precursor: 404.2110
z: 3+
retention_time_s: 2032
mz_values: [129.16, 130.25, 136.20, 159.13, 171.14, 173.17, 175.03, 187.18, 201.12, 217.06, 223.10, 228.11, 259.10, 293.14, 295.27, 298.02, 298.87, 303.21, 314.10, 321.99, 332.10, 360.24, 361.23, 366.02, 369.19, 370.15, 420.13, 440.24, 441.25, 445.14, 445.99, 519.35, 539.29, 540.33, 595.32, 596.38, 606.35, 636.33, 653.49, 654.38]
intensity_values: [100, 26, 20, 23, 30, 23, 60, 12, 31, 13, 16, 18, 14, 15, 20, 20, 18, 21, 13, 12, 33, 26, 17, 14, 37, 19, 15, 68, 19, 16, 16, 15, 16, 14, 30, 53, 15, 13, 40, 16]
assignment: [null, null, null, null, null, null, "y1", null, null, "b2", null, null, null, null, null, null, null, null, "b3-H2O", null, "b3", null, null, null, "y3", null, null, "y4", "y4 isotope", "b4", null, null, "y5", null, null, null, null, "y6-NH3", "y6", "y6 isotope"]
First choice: TDDIINVAGHR, 99%
Modifications: none
Monoisotopic mass: 1209.6102 Da
Mass error: +0.8 ppm
Residues the ladder does not order: T1-D2, G9-H10

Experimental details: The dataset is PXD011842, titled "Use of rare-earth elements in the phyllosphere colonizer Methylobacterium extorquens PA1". Source organism: Methylorubrum extorquens PA1. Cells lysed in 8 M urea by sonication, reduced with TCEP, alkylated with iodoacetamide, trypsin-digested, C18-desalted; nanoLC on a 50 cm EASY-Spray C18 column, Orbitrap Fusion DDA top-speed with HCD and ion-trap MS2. Sample conditions: strain: PA1; material: bacterial cells. enzyme=trypsin. Precursors were fragmented using HCD; instrument: Orbitrap Fusion. Fragment m/z values are accurate only to about 0.5.